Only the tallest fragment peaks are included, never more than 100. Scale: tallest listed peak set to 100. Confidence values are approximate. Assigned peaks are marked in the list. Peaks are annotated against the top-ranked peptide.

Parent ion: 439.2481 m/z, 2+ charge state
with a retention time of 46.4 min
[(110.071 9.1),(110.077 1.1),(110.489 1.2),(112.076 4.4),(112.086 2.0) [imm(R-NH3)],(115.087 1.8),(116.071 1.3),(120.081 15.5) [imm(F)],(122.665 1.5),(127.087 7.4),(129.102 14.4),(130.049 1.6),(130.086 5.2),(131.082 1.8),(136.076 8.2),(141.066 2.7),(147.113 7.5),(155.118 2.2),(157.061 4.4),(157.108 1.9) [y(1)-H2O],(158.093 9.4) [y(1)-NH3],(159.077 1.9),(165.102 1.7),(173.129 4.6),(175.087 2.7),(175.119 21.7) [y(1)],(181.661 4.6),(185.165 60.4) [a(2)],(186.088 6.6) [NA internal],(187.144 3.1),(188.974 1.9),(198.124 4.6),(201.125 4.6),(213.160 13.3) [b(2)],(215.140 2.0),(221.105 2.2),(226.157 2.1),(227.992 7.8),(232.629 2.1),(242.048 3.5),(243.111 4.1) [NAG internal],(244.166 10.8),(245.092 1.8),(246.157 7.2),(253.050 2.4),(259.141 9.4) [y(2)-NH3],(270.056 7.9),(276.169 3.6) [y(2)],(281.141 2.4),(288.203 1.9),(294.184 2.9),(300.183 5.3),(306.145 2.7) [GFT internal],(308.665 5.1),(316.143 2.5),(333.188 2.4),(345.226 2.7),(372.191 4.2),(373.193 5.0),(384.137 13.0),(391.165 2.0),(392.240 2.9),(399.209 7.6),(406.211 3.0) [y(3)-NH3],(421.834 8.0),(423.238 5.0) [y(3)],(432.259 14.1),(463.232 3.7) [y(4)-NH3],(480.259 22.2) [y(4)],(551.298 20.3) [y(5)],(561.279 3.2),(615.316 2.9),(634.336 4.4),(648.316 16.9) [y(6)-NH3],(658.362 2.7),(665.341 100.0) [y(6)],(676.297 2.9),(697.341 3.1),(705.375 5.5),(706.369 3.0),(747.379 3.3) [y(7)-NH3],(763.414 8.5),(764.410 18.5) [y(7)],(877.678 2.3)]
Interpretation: LVNAGFTR 0.99
Mods: none | Molecular formula: C39H64N12O11 | Error: -0.1 ppm | Explained intensity: 55% | Cleavages seen: 7 of 7 | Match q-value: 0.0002 | Protein's organism: Mycobacterium tuberculosis | Observed mass: 876.482 Da | Order not fixed by the main ion series: none

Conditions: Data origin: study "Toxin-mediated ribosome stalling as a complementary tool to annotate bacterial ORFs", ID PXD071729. Species sampled: Mycobacterium tuberculosis H37Rv. Digested with trypsin. MS instrument: Orbitrap Eclipse.